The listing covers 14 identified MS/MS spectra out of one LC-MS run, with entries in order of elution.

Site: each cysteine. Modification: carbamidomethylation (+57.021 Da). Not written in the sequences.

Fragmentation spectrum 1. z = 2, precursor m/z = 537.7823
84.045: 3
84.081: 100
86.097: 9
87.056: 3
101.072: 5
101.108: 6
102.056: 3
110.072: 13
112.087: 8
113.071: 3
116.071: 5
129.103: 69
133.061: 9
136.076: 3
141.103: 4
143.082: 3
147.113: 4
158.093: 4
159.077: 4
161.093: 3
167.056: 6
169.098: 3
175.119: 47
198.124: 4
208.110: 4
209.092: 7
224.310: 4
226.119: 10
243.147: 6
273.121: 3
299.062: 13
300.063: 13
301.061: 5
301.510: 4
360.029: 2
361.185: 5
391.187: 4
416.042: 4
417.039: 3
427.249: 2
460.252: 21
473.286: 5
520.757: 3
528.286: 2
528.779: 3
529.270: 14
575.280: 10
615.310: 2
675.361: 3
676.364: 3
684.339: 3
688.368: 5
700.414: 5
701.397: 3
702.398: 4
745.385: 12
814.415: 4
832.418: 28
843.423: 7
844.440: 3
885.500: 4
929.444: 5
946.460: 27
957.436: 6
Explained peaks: 84.08 imm(K-NH3) | 86.10 imm(L/I) | 87.06 imm(N) | 101.11 a(1) | 112.09 imm(R-NH3) | 158.09 y(1)-NH3 | 175.12 y(1) | 226.12 b(2)-NH3 | 243.15 b(2) | 273.12 y(2)-NH3 | 361.19 y(3) | 460.25 y(4) | 528.78 parent-H2O++ | 529.27 parent-NH3++ | 575.28 y(5) | 615.31 b(6) | 688.37 y(6) | 745.39 y(7) | 814.42 y(8)-H2O | 832.42 y(8) | 946.46 y(9)
ID: KNSGLDVADR, almost certain, 99%
Formula: C43H75N15O17
Calculated monoisotopic mass: 1073.5465 Da
Share of listed intensity explained: 55%
Residues whose order the peaks leave open: A8-D9

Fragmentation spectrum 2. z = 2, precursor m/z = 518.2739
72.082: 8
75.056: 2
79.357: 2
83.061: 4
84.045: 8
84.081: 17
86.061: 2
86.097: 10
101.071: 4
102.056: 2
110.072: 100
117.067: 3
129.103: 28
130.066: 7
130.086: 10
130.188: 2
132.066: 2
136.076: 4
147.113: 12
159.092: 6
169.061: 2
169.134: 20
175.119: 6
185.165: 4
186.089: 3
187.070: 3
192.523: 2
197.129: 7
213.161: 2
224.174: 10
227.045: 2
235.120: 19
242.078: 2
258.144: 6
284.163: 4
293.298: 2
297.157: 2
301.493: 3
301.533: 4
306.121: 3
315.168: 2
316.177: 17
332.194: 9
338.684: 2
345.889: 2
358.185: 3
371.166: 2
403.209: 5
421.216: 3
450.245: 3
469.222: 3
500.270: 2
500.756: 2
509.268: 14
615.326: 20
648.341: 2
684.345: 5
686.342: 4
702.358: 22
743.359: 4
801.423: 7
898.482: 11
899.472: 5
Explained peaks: 72.08 imm(V) | 84.05 imm(Q-NH3) | 84.08 imm(K-NH3) | 101.07 imm(Q) | 110.07 imm(H) | 129.10 y(1)-H2O | 130.09 y(1)-NH3 | 147.11 y(1) | 159.09 imm(W) | 169.13 internal PV-CO | 186.09 internal GQ | 197.13 internal PV | 235.12 b(2) | 258.14 y(2)-NH3 | 284.16 internal PVS | 315.17 y(3)-NH3 | 316.18 b(3)-H2O | 332.19 y(3) | 403.21 b(4)-H2O | 421.22 b(4) | 469.22 internal PWGQ | 509.27 parent-H2O++ | 615.33 y(5) | 684.35 y(6)-H2O | 686.34 b(6)-H2O | 702.36 y(6) | 743.36 b(7)-H2O | 801.42 y(7) | 898.48 y(8)
ID: HPVSPWGQK, almost certain, 99%
Formula: C48H70N14O12
Calculated monoisotopic mass: 1034.5298 Da
Share of listed intensity explained: 77%
Residues whose order the peaks leave open: P5-W6, G7-Q8

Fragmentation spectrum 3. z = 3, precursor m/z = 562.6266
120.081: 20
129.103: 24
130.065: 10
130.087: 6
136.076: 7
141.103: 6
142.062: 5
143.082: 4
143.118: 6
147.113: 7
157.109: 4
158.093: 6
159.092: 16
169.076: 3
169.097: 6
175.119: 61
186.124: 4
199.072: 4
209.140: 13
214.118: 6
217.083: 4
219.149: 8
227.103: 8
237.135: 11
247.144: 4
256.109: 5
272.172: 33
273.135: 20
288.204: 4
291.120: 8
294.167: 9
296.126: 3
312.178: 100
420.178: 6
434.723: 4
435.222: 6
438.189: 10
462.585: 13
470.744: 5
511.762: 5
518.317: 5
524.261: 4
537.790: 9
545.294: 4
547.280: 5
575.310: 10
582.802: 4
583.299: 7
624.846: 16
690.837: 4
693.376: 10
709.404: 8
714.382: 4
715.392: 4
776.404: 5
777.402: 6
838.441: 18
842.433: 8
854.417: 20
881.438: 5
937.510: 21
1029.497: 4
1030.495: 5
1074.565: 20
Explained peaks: 157.11 y(1)-H2O | 158.09 y(1)-NH3 | 159.09 imm(W) | 175.12 y(1) | 273.14 a(2) | 294.17 y(2)-H2O | 312.18 y(2) | 420.18 b(3)-H2O | 438.19 b(3) | 462.59 y(12)+++ | 524.26 y(4) | 575.31 y(10)++ | 624.85 y(11)++ | 693.38 y(12)++ | 777.40 y(13)-H2O++
ID: NWHVEGLAVRPDHR, highly likely, 90%
Formula: C74H112N26O20
Calculated monoisotopic mass: 1684.8546 Da
Share of listed intensity explained: 42%
Residues whose order the peaks leave open: N1-W2, E5-R10, P11-D12

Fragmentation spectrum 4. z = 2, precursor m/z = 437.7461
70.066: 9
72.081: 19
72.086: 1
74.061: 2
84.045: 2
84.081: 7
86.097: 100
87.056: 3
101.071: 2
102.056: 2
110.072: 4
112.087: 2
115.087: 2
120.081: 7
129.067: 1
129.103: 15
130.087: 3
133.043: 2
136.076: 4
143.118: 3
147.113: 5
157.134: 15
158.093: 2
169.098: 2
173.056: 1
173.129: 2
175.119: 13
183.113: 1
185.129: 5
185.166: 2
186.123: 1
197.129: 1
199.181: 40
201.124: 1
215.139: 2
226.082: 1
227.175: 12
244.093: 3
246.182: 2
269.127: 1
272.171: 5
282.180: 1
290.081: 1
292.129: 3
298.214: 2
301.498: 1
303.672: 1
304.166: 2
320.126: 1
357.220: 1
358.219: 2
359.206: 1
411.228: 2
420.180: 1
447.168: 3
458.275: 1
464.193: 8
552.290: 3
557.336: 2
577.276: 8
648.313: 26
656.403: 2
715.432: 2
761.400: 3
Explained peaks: 84.05 imm(E-H2O) | 86.10 imm(L/I) | 102.06 imm(E) | 112.09 imm(R-NH3) | 133.04 imm(C(cam)) | 157.13 internal LA-CO | 158.09 y(1)-NH3 | 175.12 y(1) | 185.13 internal LA | 199.18 a(2) | 227.18 b(2) | 290.08 internal CE | 298.21 b(3) | 304.17 y(2) | 447.17 y(3)-NH3 | 464.19 y(3) | 577.28 y(4) | 648.31 y(5) | 761.40 y(6)
ID: LLAICER, almost certain, 99%
Formula: C37H67N11O11S
Calculated monoisotopic mass: 873.4742 Da
Share of listed intensity explained: 64%
Residues whose order the peaks leave open: none

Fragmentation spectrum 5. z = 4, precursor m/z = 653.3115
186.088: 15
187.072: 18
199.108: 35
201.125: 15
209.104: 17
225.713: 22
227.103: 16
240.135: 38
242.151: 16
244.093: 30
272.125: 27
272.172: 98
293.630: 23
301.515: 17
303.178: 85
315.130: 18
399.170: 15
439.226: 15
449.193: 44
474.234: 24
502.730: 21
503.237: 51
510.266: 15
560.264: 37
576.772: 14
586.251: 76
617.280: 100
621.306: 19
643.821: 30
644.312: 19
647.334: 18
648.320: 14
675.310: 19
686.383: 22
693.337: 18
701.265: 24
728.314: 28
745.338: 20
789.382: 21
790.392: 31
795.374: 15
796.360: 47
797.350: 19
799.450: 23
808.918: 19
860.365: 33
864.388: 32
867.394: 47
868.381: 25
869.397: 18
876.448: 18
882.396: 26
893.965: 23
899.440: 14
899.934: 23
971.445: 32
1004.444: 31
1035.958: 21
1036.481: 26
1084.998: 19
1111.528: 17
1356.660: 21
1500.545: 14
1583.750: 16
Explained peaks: 186.09 b(3) | 244.09 internal GGE | 272.13 y(6)+++ | 293.63 y(4)++ | 315.13 b(4) | 399.17 y(6)-NH3++ | 449.19 y(3) | 586.25 y(4) | 701.27 y(5) | 789.38 y(12)++ | 795.37 b(9)-H2O | 796.36 b(9)-NH3 | 797.35 y(6)-NH3 | 899.44 y(14)++ | 899.93 y(14)++ isotope | 971.45 y(16)++ | 1035.96 y(17)++ | 1111.53 y(9)
ID: AGGEKPEGSGYFYRPTVLDHCNR, almost certain, 99%
Formula: C113H168N34O36S
Calculated monoisotopic mass: 2609.2081 Da
Share of listed intensity explained: 27%
Residues whose order the peaks leave open: A1-G3, K5-P6, G8-S9, G10-Y11, F12-R14, P15-V17, C21-R23

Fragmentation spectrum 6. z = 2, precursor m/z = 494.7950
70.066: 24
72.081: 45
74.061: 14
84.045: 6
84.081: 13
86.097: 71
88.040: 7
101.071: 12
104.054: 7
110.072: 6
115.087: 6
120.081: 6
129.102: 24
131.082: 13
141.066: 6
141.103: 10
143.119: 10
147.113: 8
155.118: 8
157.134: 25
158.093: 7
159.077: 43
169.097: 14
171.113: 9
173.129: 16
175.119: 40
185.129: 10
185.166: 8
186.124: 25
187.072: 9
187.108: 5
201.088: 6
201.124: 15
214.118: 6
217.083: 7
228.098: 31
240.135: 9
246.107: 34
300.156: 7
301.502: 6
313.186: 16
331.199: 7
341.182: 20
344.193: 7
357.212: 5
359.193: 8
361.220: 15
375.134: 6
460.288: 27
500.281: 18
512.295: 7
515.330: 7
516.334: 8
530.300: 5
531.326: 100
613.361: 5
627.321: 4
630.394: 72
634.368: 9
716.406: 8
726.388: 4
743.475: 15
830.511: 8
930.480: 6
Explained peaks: 72.08 imm(V) | 74.06 a(1) | 86.10 imm(L/I) | 131.08 a(2) | 141.07 b(2)-H2O | 143.12 internal VA-CO | 158.09 y(1)-NH3 | 159.08 b(2) | 169.10 internal VS-H2O | 171.11 internal VA | 173.13 internal SL-CO | 175.12 y(1) | 187.11 internal VS | 201.12 internal SL | 228.10 b(3)-H2O | 246.11 b(3) | 331.20 a(4) | 341.18 b(4)-H2O | 344.19 y(3)-NH3 | 357.21 internal GSLV | 359.19 b(4) | 361.22 y(3) | 460.29 y(4) | 531.33 y(5) | 613.36 y(6)-NH3 | 630.39 y(6) | 743.48 y(7) | 830.51 y(8)
ID: TGSLVAVSVR, almost certain, 99%
Formula: C42H77N13O14
Calculated monoisotopic mass: 987.5713 Da
Share of listed intensity explained: 65%
Residues whose order the peaks leave open: T1-G2, S8-V9

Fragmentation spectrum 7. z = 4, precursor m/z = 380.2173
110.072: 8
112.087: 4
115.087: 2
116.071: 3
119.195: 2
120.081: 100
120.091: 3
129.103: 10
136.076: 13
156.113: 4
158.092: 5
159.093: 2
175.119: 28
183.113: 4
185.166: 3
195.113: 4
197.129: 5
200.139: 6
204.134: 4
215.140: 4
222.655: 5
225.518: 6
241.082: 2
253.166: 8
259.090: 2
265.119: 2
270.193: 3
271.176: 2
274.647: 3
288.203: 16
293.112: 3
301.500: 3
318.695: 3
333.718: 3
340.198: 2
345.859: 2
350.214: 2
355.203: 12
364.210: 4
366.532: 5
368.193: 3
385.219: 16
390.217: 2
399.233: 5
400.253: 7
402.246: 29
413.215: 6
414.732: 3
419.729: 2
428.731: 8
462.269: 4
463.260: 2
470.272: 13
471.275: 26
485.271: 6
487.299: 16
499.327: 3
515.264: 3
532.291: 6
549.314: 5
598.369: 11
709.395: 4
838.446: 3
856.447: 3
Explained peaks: 112.09 imm(R-NH3) | 120.08 imm(F) | 158.09 y(1)-NH3 | 175.12 y(1) | 200.14 internal AK | 253.17 b(2)-NH3 | 270.19 b(2) | 271.18 y(2)-NH3 | 288.20 y(2) | 355.20 b(6)-H2O++ | 364.21 b(6)++ | 385.22 y(3)-NH3 | 399.23 b(3) | 402.25 y(3) | 419.73 b(7)-H2O++ | 428.73 b(7)++ | 470.27 b(4) | 485.27 b(8)++ | 532.29 y(4)-NH3 | 549.31 y(4) | 598.37 b(5) | 709.40 b(6)-H2O | 838.45 b(7)-H2O | 856.45 b(7)
ID: LREAKEELFNLR, almost certain, 99%
Formula: C67H112N20O20
Calculated monoisotopic mass: 1516.8362 Da
Share of listed intensity explained: 61%
Residues whose order the peaks leave open: L1-R2

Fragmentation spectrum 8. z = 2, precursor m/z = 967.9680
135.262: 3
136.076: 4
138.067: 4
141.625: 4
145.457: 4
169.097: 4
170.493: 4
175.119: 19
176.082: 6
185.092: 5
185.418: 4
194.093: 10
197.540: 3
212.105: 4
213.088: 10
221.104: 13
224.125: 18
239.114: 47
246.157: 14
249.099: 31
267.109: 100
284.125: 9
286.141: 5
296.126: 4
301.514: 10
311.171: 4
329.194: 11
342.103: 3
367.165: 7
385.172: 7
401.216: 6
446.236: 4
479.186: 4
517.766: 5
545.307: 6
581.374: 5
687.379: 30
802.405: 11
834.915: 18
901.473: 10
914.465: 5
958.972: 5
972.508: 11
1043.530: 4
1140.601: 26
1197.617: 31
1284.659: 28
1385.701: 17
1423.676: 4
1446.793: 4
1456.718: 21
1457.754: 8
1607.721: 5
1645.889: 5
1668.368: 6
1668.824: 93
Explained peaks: 169.10 internal PA | 175.12 y(1) | 185.09 internal PD-CO | 213.09 internal PD | 239.11 a(2) | 246.16 y(2) | 249.10 b(2)-H2O | 267.11 b(2) | 284.13 internal PDA | 286.14 internal AVD | 385.17 internal PDAT | 446.24 y(4) | 479.19 b(4) | 545.31 y(5) | 687.38 y(7) | 802.41 y(8) | 834.92 y(18)++ | 901.47 y(9) | 958.97 parent-H2O++ | 972.51 y(10) | 1140.60 y(12) | 1197.62 y(13) | 1284.66 y(14) | 1385.70 y(15) | 1456.72 y(16) | 1668.82 y(18)
ID: HEPDATSGPAAVDAAVAEAR, almost certain, 99%
Formula: C80H127N25O31
Calculated monoisotopic mass: 1933.9130 Da
Share of listed intensity explained: 76%
Residues whose order the peaks leave open: H1-E2, P3-D4, P9-A10, A17-E18

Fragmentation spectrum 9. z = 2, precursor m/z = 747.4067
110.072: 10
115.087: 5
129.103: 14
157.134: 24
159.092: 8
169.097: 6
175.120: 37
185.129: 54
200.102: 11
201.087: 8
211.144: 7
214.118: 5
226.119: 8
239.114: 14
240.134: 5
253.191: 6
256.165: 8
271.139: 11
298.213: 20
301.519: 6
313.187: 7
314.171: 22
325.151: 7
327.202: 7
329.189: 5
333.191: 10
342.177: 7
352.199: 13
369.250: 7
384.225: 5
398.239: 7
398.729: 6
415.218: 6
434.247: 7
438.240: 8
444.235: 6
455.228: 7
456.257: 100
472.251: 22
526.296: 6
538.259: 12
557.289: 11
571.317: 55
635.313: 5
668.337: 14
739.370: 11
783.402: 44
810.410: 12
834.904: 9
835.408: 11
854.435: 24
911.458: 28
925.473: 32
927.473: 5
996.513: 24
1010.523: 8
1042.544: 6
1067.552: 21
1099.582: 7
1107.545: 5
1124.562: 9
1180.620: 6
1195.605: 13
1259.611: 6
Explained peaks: 157.13 a(2) | 175.12 y(1) | 185.13 b(2) | 240.13 internal AAP | 314.17 b(3) | 342.18 y(3)-NH3 | 438.24 y(4)-H2O | 456.26 y(4) | 668.34 y(6) | 739.37 y(7) | 810.41 y(8) | 911.46 y(9) | 1010.52 y(10) | 1067.55 y(11) | 1180.62 y(12)
ID: LAELGVTAAPDPSPR, almost certain, 99%
Formula: C65H108N18O22
Calculated monoisotopic mass: 1492.7886 Da
Share of listed intensity explained: 39%
Residues whose order the peaks leave open: L1-A2, P10-D11, P12-P14

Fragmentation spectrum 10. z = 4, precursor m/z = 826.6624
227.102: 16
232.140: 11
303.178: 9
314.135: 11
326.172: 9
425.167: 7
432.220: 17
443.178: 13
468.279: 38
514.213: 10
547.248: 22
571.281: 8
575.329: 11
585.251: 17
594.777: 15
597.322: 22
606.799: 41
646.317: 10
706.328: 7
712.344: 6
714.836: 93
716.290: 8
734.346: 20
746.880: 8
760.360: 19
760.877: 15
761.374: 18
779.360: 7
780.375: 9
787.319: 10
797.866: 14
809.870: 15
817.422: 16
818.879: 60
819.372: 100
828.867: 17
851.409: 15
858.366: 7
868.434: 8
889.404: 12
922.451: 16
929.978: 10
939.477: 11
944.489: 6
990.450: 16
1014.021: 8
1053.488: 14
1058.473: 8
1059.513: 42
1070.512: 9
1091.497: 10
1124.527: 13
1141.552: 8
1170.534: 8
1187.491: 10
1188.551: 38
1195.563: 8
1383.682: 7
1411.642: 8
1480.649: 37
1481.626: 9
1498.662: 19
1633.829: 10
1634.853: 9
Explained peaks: 232.14 y(2) | 326.17 internal VEP | 432.22 y(4) | 547.25 y(5) | 575.33 internal PVAGHI | 594.78 y(11)++ | 646.32 y(6) | 714.84 y(14)-NH3++ | 734.35 b(6) | 760.36 y(7) | 760.88 b(14)++ | 761.37 b(14)++ isotope | 817.42 b(15)++ | 889.40 y(8) | 929.98 b(18)++ | 944.49 b(8) | 990.45 y(9) | 1014.02 b(20)-H2O++ | 1059.51 b(9) | 1091.50 y(10) | 1170.53 y(11)-H2O | 1188.55 y(11) | 1383.68 b(13) | 1633.83 b(15)
ID: YRGEVEPLDPVAGHIPGAVSAPTTENVDAEGR, almost certain, 99%
Formula: C142H223N41O50
Calculated monoisotopic mass: 3302.6167 Da
Share of listed intensity explained: 40%
Residues whose order the peaks leave open: Y1-E6, P7-L8, P10-G13, P16-A18, V19-A21, A29-E30, G31-R32

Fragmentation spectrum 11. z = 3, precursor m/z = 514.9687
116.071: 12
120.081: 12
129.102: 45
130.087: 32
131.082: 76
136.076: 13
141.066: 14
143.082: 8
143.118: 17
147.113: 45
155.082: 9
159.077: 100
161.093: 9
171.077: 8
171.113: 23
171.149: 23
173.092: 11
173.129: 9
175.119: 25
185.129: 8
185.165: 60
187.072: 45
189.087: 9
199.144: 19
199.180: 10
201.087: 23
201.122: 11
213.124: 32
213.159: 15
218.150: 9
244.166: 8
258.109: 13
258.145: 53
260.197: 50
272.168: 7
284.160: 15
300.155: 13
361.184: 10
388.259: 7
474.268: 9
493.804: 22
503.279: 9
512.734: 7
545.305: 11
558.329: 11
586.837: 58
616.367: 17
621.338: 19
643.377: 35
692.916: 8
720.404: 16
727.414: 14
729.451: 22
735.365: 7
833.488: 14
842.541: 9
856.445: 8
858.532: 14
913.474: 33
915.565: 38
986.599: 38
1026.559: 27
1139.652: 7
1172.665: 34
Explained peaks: 129.10 y(1)-H2O | 130.09 y(1)-NH3 | 131.08 a(2) | 141.07 b(2)-H2O | 143.12 internal AV-CO | 147.11 y(1) | 159.08 b(2) | 171.11 internal AV | 173.09 internal EA-CO | 173.13 internal SL-CO | 185.17 internal VI-CO | 187.07 internal GE | 201.09 internal EA | 201.12 internal SL | 213.16 internal VI | 258.11 internal GEA | 258.15 b(3) | 260.20 y(2) | 300.16 internal IGE | 493.80 y(9)++ | 558.33 y(10)++ | 586.84 y(11)++ | 643.38 y(12)++ | 692.92 y(13)++ | 915.57 y(8) | 986.60 y(9) | 1172.67 y(11)
ID: SAVIGEAGSLRIELK, almost certain, 99%
Formula: C67H119N19O22
Calculated monoisotopic mass: 1541.8777 Da
Share of listed intensity explained: 64%
Residues whose order the peaks leave open: S1-A2, G8-E13

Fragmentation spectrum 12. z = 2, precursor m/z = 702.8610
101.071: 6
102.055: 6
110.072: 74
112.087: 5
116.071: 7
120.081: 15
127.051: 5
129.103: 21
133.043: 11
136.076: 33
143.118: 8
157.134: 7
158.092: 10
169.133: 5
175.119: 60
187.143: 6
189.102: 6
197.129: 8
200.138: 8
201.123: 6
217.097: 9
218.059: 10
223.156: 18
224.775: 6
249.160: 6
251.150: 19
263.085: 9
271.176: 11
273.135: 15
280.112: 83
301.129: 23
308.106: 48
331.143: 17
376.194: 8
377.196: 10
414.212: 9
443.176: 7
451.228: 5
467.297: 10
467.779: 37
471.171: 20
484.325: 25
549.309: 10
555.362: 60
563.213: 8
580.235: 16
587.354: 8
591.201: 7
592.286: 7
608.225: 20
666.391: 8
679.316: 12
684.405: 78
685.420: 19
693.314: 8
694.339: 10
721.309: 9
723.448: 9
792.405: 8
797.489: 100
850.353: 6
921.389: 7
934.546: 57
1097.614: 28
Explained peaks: 102.06 imm(E) | 110.07 imm(H) | 112.09 imm(R-NH3) | 120.08 imm(F) | 133.04 a(1) | 136.08 imm(Y) | 158.09 y(1)-NH3 | 169.13 internal PV-CO | 175.12 y(1) | 197.13 internal PV | 223.16 internal HL-CO | 251.15 internal HL | 271.18 y(2)-NH3 | 273.14 internal YH-CO | 280.11 a(2) | 301.13 internal YH | 308.11 b(2) | 414.21 internal YHL | 443.18 a(3) | 451.23 internal HLEA | 467.30 y(4)-NH3 | 467.78 y(8)++ | 471.17 b(3) | 484.33 y(4) | 549.31 y(9)++ | 555.36 y(5) | 580.24 a(4) | 608.23 b(4) | 666.39 y(6)-H2O | 684.41 y(6) | 693.31 a(5) | 694.34 parent-NH3++ | 721.31 b(5) | 797.49 y(7) | 850.35 b(6) | 921.39 b(7) | 934.55 y(8) | 1097.61 y(9)
ID: CFYHLEAPVLR, almost certain, 99%
Formula: C65H97N17O16S
Calculated monoisotopic mass: 1403.7020 Da
Share of listed intensity explained: 81%
Residues whose order the peaks leave open: C1-F2, P8-L10

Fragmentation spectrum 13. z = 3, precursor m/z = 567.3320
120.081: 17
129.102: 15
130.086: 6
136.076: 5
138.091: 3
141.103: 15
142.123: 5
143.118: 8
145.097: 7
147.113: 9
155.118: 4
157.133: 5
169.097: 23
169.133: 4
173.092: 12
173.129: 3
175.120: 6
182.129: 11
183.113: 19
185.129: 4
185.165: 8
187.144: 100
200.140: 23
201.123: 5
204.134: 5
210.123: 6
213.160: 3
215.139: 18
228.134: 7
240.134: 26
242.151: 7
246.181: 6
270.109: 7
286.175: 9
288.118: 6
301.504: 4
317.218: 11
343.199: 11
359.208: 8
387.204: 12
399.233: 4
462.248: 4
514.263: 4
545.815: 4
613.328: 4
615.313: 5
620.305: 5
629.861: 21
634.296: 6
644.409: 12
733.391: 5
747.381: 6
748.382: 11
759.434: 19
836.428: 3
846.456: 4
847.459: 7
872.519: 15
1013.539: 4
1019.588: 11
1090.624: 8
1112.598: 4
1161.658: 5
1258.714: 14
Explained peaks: 120.08 imm(F) | 129.10 y(1)-H2O | 130.09 y(1)-NH3 | 141.10 internal PA-CO | 147.11 y(1) | 169.10 internal PA | 173.13 y(3)++ | 187.14 a(2) | 200.14 internal QV-CO | 215.14 b(2) | 228.13 internal QV | 240.13 internal PAA | 242.15 internal LQ | 246.18 y(2) | 343.20 b(3) | 387.20 internal PAAF | 399.23 internal GNKV | 545.82 y(10)++ | 615.31 internal PAAFID | 629.86 y(12)++ | 644.41 y(6) | 759.43 y(7) | 872.52 y(8) | 1019.59 y(9) | 1090.62 y(10) | 1161.66 y(11) | 1258.71 y(12)
ID: TLQVPAAFIDGNKVVK, almost certain, 99%
Formula: C78H130N20O22
Calculated monoisotopic mass: 1698.9669 Da
Share of listed intensity explained: 64%
Residues whose order the peaks leave open: T1-L2, G11-K13

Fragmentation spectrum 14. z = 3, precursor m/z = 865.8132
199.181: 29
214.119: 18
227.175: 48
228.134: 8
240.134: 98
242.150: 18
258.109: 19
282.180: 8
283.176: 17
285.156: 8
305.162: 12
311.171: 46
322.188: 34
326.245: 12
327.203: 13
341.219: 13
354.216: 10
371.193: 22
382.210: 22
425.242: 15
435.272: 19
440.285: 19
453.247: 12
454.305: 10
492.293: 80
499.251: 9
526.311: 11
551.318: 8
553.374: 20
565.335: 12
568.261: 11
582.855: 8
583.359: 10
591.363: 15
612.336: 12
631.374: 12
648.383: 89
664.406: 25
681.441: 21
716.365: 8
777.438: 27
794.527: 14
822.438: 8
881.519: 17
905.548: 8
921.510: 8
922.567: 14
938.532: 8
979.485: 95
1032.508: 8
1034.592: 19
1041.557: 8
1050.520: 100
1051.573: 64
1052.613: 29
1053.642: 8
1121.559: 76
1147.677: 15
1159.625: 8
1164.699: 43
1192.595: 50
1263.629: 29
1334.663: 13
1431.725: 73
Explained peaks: 199.18 a(2) | 214.12 internal VN | 227.18 b(2) | 228.13 internal NL | 240.13 internal PAA | 242.15 internal LQ | 258.11 internal QE | 282.18 internal LPA | 285.16 internal NLG | 305.16 y(2)-NH3 | 311.17 internal PAAA | 322.19 y(2) | 326.25 b(3) | 327.20 internal LVN | 371.19 internal LQE | 382.21 internal PAAAA | 435.27 y(3) | 440.29 b(4) | 453.25 internal PAAAAA | 492.29 y(4) | 553.37 b(5) | 591.36 y(5) | 648.38 y(6) | 664.41 b(7)-NH3 | 716.37 y(15)++ | 905.55 b(9)-NH3 | 922.57 b(9) | 979.49 y(9) | 1032.51 y(10)-H2O | 1034.59 b(10)-NH3 | 1050.52 y(10) | 1121.56 y(11) | 1147.68 b(11)-NH3 | 1164.70 b(11) | 1192.60 y(12) | 1263.63 y(13) | 1334.66 y(14) | 1431.73 y(15)
ID: LLVNLGALQELPAAAAADSEGVGLFR, almost certain, 99%
Formula: C116H191N31O36
Calculated monoisotopic mass: 2594.4068 Da
Share of listed intensity explained: 77%
Residues whose order the peaks leave open: G6-Q9, E10-L11, D18-E20, F25-R26

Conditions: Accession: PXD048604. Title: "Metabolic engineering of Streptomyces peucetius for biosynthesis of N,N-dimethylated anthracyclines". The sample analysed here came from Streptomyces peucetius subsp. caesius. Enzymatic digestion was performed using trypsin. Spectra were acquired by HCD fragmentation; the instrument was Q Exactive HF.